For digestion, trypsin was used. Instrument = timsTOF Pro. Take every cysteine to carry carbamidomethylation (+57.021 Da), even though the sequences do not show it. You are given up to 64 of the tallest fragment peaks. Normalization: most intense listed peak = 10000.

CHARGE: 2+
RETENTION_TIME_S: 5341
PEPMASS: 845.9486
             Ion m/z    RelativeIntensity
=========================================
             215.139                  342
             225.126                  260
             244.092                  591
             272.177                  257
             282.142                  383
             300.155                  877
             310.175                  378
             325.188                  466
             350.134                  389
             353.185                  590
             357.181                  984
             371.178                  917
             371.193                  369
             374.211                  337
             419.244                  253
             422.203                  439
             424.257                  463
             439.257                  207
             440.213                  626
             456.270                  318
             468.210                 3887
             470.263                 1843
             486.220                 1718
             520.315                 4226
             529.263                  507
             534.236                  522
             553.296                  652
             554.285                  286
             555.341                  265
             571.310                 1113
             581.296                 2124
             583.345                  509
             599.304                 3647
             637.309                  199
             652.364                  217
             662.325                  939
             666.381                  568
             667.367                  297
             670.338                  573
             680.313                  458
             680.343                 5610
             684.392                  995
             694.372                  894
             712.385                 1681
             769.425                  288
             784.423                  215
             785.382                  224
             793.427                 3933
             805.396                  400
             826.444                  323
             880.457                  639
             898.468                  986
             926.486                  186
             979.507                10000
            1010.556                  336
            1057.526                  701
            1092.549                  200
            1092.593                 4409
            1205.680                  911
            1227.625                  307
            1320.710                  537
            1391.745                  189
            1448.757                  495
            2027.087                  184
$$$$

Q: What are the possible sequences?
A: ELGADLIWICPIYK 99%

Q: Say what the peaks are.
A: {"a2": 215.139, "b2-H2O": 225.126, "int(GAD)": 244.092, "b3-H2O": 282.142, "b3": 300.155, "y2": 310.175, "b4-H2O": 353.185, "int(ICP)": 371.178, "b4": 371.193, "int(PIY)": 374.211, "b5-H2O": 468.210, "b5": 486.220, "y4": 520.315, "int(CPIY)": 534.236, "a6": 571.310, "b6-H2O": 581.296, "b6": 599.304, "y5": 680.343, "a7": 684.392, "b7-H2O": 694.372, "b7": 712.385, "y6": 793.427, "b8-H2O": 880.457, "b8": 898.468, "y7": 979.507, "y8": 1092.593, "y9": 1205.680, "y10": 1320.710, "y11": 1391.745, "y12": 1448.757}